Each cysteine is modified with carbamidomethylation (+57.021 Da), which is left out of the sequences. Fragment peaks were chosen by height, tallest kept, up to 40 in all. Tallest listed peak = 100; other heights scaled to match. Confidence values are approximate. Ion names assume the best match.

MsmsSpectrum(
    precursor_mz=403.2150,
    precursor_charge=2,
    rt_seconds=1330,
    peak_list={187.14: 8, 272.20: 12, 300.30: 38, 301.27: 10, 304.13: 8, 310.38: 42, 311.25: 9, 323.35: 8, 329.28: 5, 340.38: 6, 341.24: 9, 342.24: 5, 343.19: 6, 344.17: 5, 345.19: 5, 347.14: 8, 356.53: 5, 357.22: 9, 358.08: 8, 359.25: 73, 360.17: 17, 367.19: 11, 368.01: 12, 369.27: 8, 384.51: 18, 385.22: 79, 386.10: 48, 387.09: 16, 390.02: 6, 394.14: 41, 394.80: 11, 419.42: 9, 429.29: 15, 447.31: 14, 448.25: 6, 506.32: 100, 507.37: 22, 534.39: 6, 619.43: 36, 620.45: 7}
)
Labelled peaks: 419.42 y3, 506.32 y4, 368.01 y6^2, 300.30 b3, 534.39 b5, 369.27 b4-18, 272.20 y2 or a3, 394.14 precursor-18^2, 507.37 y4 13C
Top hit: AIDSFPR
Estimated confidence: 75%
Other possibilities: ADISFPR (confidence 10%); another sequence or form (confidence 15%)
Two adjacent residues could be the other way round.
Observed mass: 804.415 Da

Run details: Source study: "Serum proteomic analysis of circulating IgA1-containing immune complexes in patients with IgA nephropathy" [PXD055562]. Organism of origin: Homo sapiens. Experimental condition: material: blood serum. Protease for the digest: trypsin. Instrument: LTQ Orbitrap Velos. Fragments were measured at unit resolution, so match them within 0.5 m/z.